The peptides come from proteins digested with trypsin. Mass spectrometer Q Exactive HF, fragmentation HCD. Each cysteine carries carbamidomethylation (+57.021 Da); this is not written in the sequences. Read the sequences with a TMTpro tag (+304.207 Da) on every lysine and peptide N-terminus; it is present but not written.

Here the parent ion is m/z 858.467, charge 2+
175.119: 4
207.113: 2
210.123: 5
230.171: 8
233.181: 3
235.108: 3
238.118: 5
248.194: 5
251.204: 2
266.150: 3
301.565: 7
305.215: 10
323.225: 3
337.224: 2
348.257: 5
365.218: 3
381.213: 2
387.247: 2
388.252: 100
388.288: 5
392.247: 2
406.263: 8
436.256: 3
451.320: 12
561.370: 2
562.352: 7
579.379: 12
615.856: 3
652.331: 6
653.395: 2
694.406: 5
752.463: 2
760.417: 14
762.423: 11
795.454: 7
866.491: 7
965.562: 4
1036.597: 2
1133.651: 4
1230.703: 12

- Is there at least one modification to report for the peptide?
  Yes. To be listed: phosphorylation on T1.

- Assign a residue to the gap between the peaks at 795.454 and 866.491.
  That is a gap of 71.037, so it matches alanine (A) (residue mass 71.037).

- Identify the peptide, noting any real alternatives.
  T[Phospho]PPAVATDQK - 0.99

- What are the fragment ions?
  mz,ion
579.379,y2
451.320,y1
1230.703,y9
305.215,tag ion
795.454,y4
866.491,y5
562.352,y2-NH3
694.406,y3
1133.651,y8
965.562,y6
365.218,internal-PPAV
266.150,internal-PPA
615.856,y9^2+
436.256,internal-PPAVA
561.370,y2-H2O
1036.597,y7
752.463,b5-H3PO4
653.395,b4-H3PO4

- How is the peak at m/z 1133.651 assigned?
  m/z 1133.651 corresponds to y8, i.e. the last 8 residues (PAVATDQK), charge 1+.